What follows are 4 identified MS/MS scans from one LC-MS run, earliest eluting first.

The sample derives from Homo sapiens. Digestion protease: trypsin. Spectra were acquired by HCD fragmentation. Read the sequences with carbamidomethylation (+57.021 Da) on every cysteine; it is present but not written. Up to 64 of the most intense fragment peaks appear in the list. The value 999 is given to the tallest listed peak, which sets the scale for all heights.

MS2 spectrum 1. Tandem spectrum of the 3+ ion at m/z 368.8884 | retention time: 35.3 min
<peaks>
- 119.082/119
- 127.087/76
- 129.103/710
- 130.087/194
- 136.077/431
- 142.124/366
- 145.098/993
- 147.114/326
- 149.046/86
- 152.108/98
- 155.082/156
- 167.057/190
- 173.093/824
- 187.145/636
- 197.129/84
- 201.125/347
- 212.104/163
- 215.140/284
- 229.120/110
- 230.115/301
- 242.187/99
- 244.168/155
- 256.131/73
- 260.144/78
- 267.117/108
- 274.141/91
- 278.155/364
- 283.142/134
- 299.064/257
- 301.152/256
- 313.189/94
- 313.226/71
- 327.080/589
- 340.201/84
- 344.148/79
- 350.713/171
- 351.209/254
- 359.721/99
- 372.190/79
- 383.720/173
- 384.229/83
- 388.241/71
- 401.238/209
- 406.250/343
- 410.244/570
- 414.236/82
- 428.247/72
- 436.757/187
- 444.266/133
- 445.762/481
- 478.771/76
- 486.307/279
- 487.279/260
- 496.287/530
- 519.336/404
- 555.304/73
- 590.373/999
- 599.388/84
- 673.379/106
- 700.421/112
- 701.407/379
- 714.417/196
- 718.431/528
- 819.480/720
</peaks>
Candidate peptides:
#1 ITATQALKMK - very high, 99%
Interpreted peaks:
<peaks>
- 119.082/119 = n/a
- 127.087/76 = n/a
- 129.103/710 = y1-H2O+
- 130.087/194 = y1-NH3+
- 136.077/431 = n/a
- 142.124/366 = n/a
- 145.098/993 = internal-TA-CO
- 147.114/326 = y1+
- 149.046/86 = n/a
- 152.108/98 = n/a
- 155.082/156 = internal-TA-H2O
- 167.057/190 = n/a
- 173.093/824 = internal-TA
- 187.145/636 = a2+
- 197.129/84 = b2-H2O+
- 201.125/347 = n/a
- 212.104/163 = internal-TQ-H2O
- 215.140/284 = b2+
- 229.120/110 = n/a
- 230.115/301 = internal-TQ
- 242.187/99 = internal-LK
- 244.168/155 = n/a
- 256.131/73 = internal-TAT-H2O
- 260.144/78 = y2-H2O+
- 267.117/108 = n/a
- 274.141/91 = internal-TAT
- 278.155/364 = y2+
- 283.142/134 = internal-ATQ-H2O
- 299.064/257 = n/a
- 301.152/256 = internal-ATQ
- 313.189/94 = internal-QAL
- 313.226/71 = internal-ALK
- 327.080/589 = n/a
- 340.201/84 = n/a
- 344.148/79 = n/a
- 350.713/171 = n/a
- 351.209/254 = y6-NH3++
- 359.721/99 = y6++
- 372.190/79 = internal-ATQA
- 383.720/173 = n/a
- 384.229/83 = n/a
- 388.241/71 = y3-H2O+
- 401.238/209 = y7-H2O++
- 406.250/343 = y3+
- 410.244/570 = y7++
- 414.236/82 = internal-TQAL
- 428.247/72 = n/a
- 436.757/187 = y8-H2O++
- 444.266/133 = internal-ALKM
- 445.762/481 = y8++
- 478.771/76 = n/a
- 486.307/279 = n/a
- 487.279/260 = y9-H2O++
- 496.287/530 = y9++
- 519.336/404 = y4+
- 555.304/73 = n/a
- 590.373/999 = y5+
- 599.388/84 = n/a
- 673.379/106 = n/a
- 700.421/112 = n/a
- 701.407/379 = y6-NH3+
- 714.417/196 = n/a
- 718.431/528 = y6+
- 819.480/720 = y7+
</peaks>

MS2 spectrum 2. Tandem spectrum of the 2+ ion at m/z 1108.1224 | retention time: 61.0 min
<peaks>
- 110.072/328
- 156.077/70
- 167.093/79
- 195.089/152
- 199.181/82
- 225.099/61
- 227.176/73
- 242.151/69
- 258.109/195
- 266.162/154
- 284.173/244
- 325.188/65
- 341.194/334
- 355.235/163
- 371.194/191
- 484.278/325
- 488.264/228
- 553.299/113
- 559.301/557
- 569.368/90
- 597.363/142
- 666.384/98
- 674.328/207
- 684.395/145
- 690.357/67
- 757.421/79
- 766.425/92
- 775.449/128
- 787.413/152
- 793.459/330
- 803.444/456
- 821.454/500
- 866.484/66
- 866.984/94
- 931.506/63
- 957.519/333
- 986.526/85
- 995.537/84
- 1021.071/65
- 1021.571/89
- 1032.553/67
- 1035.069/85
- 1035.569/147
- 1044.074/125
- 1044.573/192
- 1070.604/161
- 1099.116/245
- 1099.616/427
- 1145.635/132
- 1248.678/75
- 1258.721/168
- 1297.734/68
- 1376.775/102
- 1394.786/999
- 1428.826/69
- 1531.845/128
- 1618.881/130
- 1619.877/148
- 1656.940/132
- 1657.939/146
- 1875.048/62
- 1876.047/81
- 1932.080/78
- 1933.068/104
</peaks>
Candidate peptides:
#1 LLQELSHPNIIGLLDAFGHK - very high, 99%
Interpreted peaks:
<peaks>
- 110.072/328 = imm(H)
- 156.077/70 = n/a
- 167.093/79 = internal-GH-CO
- 195.089/152 = internal-GH
- 199.181/82 = a2+
- 225.099/61 = internal-SH
- 227.176/73 = b2+
- 242.151/69 = internal-LQ
- 258.109/195 = internal-QE
- 266.162/154 = y2-H2O+
- 284.173/244 = y2+
- 325.188/65 = internal-PNI
- 341.194/334 = y3+
- 355.235/163 = b3+
- 371.194/191 = internal-LQE
- 484.278/325 = b4+
- 488.264/228 = y4+
- 553.299/113 = n/a
- 559.301/557 = y5+
- 569.368/90 = a5+
- 597.363/142 = b5+
- 666.384/98 = b6-H2O+
- 674.328/207 = y6+
- 684.395/145 = b6+
- 690.357/67 = n/a
- 757.421/79 = y14-H2O++
- 766.425/92 = y14++
- 775.449/128 = n/a
- 787.413/152 = y7+
- 793.459/330 = a7+
- 803.444/456 = b7-H2O+
- 821.454/500 = b7+
- 866.484/66 = y16++
- 866.984/94 = y16++ iso1
- 931.506/63 = n/a
- 957.519/333 = y9+
- 986.526/85 = y18-NH3++
- 995.537/84 = n/a
- 1021.071/65 = n/a
- 1021.571/89 = n/a
- 1032.553/67 = b9+
- 1035.069/85 = b19++
- 1035.569/147 = b19++ iso1
- 1044.074/125 = n/a
- 1044.573/192 = n/a
- 1070.604/161 = y10+
- 1099.116/245 = precursor-H2O++
- 1099.616/427 = precursor-NH3++
- 1145.635/132 = b10+
- 1248.678/75 = n/a
- 1258.721/168 = b11+
- 1297.734/68 = y12+
- 1376.775/102 = y13-H2O+
- 1394.786/999 = y13+
- 1428.826/69 = b13+
- 1531.845/128 = y14+
- 1618.881/130 = y15+
- 1619.877/148 = y15+ iso1
- 1656.940/132 = b15+
- 1657.939/146 = b15+ iso1
- 1875.048/62 = b17+
- 1876.047/81 = b17+ iso1
- 1932.080/78 = b18+
- 1933.068/104 = b18+ iso1
</peaks>

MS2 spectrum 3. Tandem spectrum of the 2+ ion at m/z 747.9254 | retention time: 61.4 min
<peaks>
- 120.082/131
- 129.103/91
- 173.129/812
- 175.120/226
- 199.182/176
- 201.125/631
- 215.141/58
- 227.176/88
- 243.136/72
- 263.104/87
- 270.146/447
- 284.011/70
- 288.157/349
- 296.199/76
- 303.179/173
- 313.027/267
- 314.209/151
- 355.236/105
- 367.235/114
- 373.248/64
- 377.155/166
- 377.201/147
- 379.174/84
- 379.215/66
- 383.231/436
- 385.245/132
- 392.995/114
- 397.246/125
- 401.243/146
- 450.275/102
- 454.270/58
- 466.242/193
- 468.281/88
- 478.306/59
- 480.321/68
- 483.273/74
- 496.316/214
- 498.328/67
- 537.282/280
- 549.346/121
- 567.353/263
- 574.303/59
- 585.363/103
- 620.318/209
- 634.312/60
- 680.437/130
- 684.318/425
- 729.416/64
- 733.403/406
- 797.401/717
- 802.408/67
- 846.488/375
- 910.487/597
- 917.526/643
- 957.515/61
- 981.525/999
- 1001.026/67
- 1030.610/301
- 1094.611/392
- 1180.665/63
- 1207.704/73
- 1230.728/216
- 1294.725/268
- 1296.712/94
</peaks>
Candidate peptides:
#1 TVSLLALIM[Oxidation]AYQR - very high, 99%
Interpreted peaks:
<peaks>
- 120.082/131 = n/a
- 129.103/91 = n/a
- 173.129/812 = a2+
- 175.120/226 = y1+
- 199.182/176 = internal-LL-CO
- 201.125/631 = b2+
- 215.141/58 = n/a
- 227.176/88 = internal-LL
- 243.136/72 = n/a
- 263.104/87 = n/a
- 270.146/447 = b3-H2O+
- 284.011/70 = n/a
- 288.157/349 = b3+
- 296.199/76 = internal-SLL-H2O
- 303.179/173 = y2+
- 313.027/267 = n/a
- 314.209/151 = internal-SLL
- 355.236/105 = n/a
- 367.235/114 = n/a
- 373.248/64 = a4+
- 377.155/166 = n/a
- 377.201/147 = n/a
- 379.174/84 = n/a
- 379.215/66 = n/a
- 383.231/436 = b4-H2O+
- 385.245/132 = internal-SLLA
- 392.995/114 = n/a
- 397.246/125 = n/a
- 401.243/146 = b4+
- 450.275/102 = n/a
- 454.270/58 = n/a
- 466.242/193 = y3+
- 468.281/88 = n/a
- 478.306/59 = n/a
- 480.321/68 = n/a
- 483.273/74 = n/a
- 496.316/214 = b5-H2O+
- 498.328/67 = n/a
- 537.282/280 = y4+
- 549.346/121 = n/a
- 567.353/263 = b6-H2O+
- 574.303/59 = n/a
- 585.363/103 = b6+
- 620.318/209 = y5-CH4SO+
- 634.312/60 = n/a
- 680.437/130 = b7-H2O+
- 684.318/425 = y5+
- 729.416/64 = n/a
- 733.403/406 = y6-CH4SO+
- 797.401/717 = y6+
- 802.408/67 = n/a
- 846.488/375 = y7-CH4SO+
- 910.487/597 = y7+
- 917.526/643 = y8-CH4SO+
- 957.515/61 = n/a
- 981.525/999 = y8+
- 1001.026/67 = n/a
- 1030.610/301 = y9-CH4SO+
- 1094.611/392 = y9+
- 1180.665/63 = n/a
- 1207.704/73 = y10+
- 1230.728/216 = y11-CH4SO+
- 1294.725/268 = y11+
- 1296.712/94 = n/a
</peaks>

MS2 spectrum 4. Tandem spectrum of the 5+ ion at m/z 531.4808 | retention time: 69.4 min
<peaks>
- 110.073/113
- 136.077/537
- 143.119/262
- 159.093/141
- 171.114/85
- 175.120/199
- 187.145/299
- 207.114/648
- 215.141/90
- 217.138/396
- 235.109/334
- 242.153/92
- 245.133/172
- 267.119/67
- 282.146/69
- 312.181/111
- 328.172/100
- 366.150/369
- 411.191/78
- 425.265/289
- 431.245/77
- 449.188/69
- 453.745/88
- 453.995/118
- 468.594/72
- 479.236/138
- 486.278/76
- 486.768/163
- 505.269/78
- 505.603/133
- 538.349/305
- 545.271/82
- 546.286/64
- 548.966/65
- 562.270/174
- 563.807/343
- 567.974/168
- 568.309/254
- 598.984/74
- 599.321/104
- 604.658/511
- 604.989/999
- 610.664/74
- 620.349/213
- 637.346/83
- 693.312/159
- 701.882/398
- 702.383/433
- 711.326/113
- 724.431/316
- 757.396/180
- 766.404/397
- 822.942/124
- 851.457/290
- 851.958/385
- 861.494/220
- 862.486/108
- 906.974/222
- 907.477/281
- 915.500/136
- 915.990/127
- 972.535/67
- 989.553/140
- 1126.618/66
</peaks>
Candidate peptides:
#1 AYMLMTLQGLEYLHQHWILHR - very high, 99%
Interpreted peaks:
<peaks>
- 110.073/113 = imm(H)
- 136.077/537 = imm(Y)
- 143.119/262 = internal-GL-CO
- 159.093/141 = imm(W)
- 171.114/85 = internal-GL
- 175.120/199 = y1+
- 187.145/299 = internal-TL-CO
- 207.114/648 = a2+
- 215.141/90 = internal-TL
- 217.138/396 = internal-ML-CO
- 235.109/334 = b2+
- 242.153/92 = internal-LQ
- 245.133/172 = internal-ML
- 267.119/67 = n/a
- 282.146/69 = n/a
- 312.181/111 = y2+
- 328.172/100 = n/a
- 366.150/369 = b3+
- 411.191/78 = n/a
- 425.265/289 = y3+
- 431.245/77 = y6++
- 449.188/69 = n/a
- 453.745/88 = n/a
- 453.995/118 = n/a
- 468.594/72 = n/a
- 479.236/138 = b4+
- 486.278/76 = n/a
- 486.768/163 = y7-NH3++
- 505.269/78 = n/a
- 505.603/133 = n/a
- 538.349/305 = y4+
- 545.271/82 = n/a
- 546.286/64 = n/a
- 548.966/65 = y12+++
- 562.270/174 = n/a
- 563.807/343 = y8++
- 567.974/168 = y13+++
- 568.309/254 = y13+++ iso1
- 598.984/74 = n/a
- 599.321/104 = n/a
- 604.658/511 = n/a
- 604.989/999 = n/a
- 610.664/74 = y14+++
- 620.349/213 = y9++
- 637.346/83 = n/a
- 693.312/159 = b6-H2O+
- 701.882/398 = y10++
- 702.383/433 = y10++ iso1
- 711.326/113 = b6+
- 724.431/316 = y5+
- 757.396/180 = y11-H2O++
- 766.404/397 = y11++
- 822.942/124 = y12++
- 851.457/290 = y13++
- 851.958/385 = y13++ iso1
- 861.494/220 = y6+
- 862.486/108 = n/a
- 906.974/222 = y14-NH3++
- 907.477/281 = y14-NH3++ iso1
- 915.500/136 = n/a
- 915.990/127 = n/a
- 972.535/67 = n/a
- 989.553/140 = y7+
- 1126.618/66 = y8+
</peaks>